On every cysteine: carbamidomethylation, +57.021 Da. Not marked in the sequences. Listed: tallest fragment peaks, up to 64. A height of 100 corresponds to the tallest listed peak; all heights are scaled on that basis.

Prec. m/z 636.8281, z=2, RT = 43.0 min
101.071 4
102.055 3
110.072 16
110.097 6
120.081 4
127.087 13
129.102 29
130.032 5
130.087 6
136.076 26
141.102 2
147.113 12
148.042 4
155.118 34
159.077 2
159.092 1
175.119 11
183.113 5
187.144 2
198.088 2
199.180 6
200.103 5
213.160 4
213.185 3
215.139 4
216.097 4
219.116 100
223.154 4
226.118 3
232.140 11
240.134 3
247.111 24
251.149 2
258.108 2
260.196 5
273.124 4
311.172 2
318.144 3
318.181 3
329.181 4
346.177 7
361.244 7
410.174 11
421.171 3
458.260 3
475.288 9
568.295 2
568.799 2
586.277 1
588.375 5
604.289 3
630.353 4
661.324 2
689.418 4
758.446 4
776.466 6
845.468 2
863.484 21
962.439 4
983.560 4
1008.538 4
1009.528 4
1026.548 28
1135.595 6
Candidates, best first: {"M[Oxidation]VYSSTLNTLK": 0.99}
PTMs: oxidation on M1
Chemical formula: C55H93N13O19S
Monoisotopic mass: 1271.6431 Da
Mass error: -1.2 ppm
Intensity explained: 63%
Backbone bonds with an ion: 8 of 10
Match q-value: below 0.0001
Protein match: ADF-H domain-containing protein (DPMN_093834, A0A9D4R1D6)
Taxon: Dreissena polymorpha
Measured neutral mass: 1271.642 Da
Fragment assignments: 147.113 is y1 | 260.196 is y2 | 361.244 is y3 | 475.288 is y4 | 588.375 is y5 | 689.418 is y6 | 863.484 is y8 | 1026.548 is y9 | 247.111 is b2 | 410.174 is b3 | 129.102 is y1-H2O | 130.087 is y1-NH3 | 458.260 is y4-NH3 | 758.446 is y7-H2O | 845.468 is y8-H2O | 1008.538 is y9-H2O | 1009.528 is y9-NH3 | 183.113 is b2-CH4SO | 346.177 is b3-CH4SO | 219.116 is a2 | 187.144 is internal TL-CO | 198.088 is internal NT-H2O | 215.139 is internal TL | 216.097 is internal NT | 311.172 is internal TLN-H2O | 329.181 is internal TLN | 136.076 is immonium Y

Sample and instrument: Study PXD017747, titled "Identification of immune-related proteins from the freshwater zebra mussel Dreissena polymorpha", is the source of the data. Species: Dreissena polymorpha. Digestion was done with trypsin. The instrument in this experiment was Q Exactive HF.